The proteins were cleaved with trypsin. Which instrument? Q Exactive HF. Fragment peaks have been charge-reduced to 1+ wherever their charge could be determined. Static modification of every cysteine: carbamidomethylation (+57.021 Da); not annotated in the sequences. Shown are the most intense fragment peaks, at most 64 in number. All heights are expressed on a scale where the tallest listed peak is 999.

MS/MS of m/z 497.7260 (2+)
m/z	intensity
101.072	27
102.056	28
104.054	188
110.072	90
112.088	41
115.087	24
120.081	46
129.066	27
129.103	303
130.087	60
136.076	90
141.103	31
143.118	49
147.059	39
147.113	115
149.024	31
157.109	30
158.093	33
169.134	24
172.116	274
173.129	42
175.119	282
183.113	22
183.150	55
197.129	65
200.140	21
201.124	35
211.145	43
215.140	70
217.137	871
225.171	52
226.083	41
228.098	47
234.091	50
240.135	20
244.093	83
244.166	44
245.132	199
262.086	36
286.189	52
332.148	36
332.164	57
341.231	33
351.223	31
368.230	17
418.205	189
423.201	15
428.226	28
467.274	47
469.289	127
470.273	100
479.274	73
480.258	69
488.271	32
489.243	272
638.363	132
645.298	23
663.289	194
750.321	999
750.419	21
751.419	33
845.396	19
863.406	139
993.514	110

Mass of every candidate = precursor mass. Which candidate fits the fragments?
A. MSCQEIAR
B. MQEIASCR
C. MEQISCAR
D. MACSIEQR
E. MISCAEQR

(E)

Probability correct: 95%
Peak assignments:
- y6, 750.321
- a2, 217.137
- y1, 175.119
- b2, 245.132
- y5, 663.289
- imm. M, 104.054
- y7, 863.406
- b3, 332.164
- internal-IS-CO, 173.129
- imm. R-NH3, 112.088
- y5²⁺, 332.148
- internal-IS, 201.124
- y1-NH3, 158.093
- y1-H2O, 157.109
- imm. E, 102.056
- imm. Q, 101.072
- internal-IS-H2O, 183.113
- y7-H2O, 845.396
- y7-H2O²⁺, 423.201